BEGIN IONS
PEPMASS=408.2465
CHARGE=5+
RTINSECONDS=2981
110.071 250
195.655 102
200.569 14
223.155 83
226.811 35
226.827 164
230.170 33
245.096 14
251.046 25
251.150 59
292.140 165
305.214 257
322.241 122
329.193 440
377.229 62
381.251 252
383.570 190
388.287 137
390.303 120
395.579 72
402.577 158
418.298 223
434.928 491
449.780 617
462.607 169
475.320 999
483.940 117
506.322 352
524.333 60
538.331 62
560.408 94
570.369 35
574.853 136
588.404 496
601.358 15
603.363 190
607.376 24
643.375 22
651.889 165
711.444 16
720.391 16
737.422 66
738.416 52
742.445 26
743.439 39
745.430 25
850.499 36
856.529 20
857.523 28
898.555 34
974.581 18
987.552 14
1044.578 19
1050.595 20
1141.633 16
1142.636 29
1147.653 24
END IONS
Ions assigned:
imm. H	110.071
internal HI-CO	223.155
internal M(ox)P	245.096
internal HI	251.150
internal PGH	292.140
cleaved tag	305.214
y3	329.193
y4^2	381.251
y7^3	383.570
a1	390.303
y8^3	402.577
b1	418.298
y9^3	434.928
y5^2	449.780
b2	475.320
y10^3	483.940
y6^2	506.322
a3	560.408
internal HK(tmtpro)	570.369
y7^2	574.853
b3	588.404
y8^2	603.363
y9-NH3^2	643.375
y9^2	651.889
y5	898.555
internal PGHIHK(tmtpro)	974.581
Best candidate: (tmtpro)-IGIM(ox)PGHIHK(tmtpro)PGR
Posterior probability: 99%
Modified residues: a TMTpro tag on the N-terminus, oxidation on M4 and a TMTpro tag on K10
Theoretical neutral mass: 2036.1963 Da
Precursor error: -0.1 ppm
Share of listed intensity explained: 79%
From protein: Succinate--CoA ligase [ADP-forming] subunit alpha (sucD, Q6MGW0)
Protein positions: 135-147
Measured neutral mass: 2036.196 Da
Residues whose order the peaks leave open: P11-R13

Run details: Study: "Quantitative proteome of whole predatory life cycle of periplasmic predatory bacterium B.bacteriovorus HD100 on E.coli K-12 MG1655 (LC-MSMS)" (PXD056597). Origin (species): Bdellovibrio bacteriovorus HD100. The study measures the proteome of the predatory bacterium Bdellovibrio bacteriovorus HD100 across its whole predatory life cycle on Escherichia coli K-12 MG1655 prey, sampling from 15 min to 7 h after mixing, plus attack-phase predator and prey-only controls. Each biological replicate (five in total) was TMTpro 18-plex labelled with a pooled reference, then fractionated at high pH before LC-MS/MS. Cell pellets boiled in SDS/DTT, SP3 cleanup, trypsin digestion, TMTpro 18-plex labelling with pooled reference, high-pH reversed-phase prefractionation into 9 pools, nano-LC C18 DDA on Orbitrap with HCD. Sample conditions: strain: HD100 and K-12 MG1655; material: cell pellet; genotype: wild type; medium: Ca/HEPES buffer. Proteolytic enzyme: trypsin. The experiment used Orbitrap Fusion Lumos as its mass spectrometer.